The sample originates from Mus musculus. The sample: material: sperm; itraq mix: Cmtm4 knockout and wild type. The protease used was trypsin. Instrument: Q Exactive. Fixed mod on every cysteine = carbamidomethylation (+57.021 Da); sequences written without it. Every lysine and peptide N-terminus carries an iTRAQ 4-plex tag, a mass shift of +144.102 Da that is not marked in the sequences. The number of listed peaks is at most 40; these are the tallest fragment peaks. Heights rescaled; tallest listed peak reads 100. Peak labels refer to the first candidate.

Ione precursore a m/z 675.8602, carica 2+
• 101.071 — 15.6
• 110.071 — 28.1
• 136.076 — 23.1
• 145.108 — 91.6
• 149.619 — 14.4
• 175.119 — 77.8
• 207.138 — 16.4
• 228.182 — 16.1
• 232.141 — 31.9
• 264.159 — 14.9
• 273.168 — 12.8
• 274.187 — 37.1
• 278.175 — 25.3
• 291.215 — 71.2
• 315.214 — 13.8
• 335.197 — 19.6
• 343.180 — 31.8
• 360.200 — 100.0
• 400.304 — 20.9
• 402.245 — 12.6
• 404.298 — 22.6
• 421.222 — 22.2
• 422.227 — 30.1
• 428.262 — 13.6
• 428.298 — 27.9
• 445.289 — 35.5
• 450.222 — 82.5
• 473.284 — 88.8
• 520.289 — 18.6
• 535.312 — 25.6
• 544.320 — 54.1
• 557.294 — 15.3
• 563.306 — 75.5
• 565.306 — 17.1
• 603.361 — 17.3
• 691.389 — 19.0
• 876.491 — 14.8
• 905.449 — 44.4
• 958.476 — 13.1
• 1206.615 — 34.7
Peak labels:
175.119,y1+
232.141,y2+
273.168,b2+
473.284,b4+
445.289,a4+
145.108,intact tag
Candidate: GALSSCRRSGR
Confidence in the match: 0.35
Competing matches: LSDYLFTVAR plus a sodium ion in place of a proton (+21.982 Da), site not determined 0.30
Different peptides fit this precursor.
Observed mass: 1349.706 Da